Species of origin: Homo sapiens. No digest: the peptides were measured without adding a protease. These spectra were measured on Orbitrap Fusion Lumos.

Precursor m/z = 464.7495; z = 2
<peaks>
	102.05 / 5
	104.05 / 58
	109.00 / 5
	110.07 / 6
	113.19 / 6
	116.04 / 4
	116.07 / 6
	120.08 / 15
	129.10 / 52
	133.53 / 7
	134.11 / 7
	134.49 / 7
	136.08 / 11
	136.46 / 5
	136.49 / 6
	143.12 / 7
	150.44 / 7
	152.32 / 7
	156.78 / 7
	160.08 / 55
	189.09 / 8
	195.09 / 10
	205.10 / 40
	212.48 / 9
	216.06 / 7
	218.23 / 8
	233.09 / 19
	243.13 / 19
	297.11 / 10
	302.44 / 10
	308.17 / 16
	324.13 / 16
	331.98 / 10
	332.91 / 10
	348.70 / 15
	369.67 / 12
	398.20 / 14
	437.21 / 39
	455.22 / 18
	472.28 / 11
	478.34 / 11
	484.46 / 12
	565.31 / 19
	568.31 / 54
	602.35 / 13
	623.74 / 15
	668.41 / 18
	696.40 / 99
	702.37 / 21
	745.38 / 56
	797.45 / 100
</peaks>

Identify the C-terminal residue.
Leucine or isoleucine, symbol L/I.

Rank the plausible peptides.
MTKLGHEL (confident, 99%)

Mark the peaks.
398.20 = y(3); 455.22 = y(4); 568.31 = y(5); 696.40 = y(6); 348.70 = y(6)(2+); 797.45 = y(7); 233.09 = b(2); 243.13 = y(2)-H2O; 437.21 = y(4)-H2O; 205.10 = a(2); 195.09 = int. GH; 308.17 = int. LGH; 324.13 = int. GHE; 102.05 = immonium E; 104.05 = immonium M; 110.07 = immonium H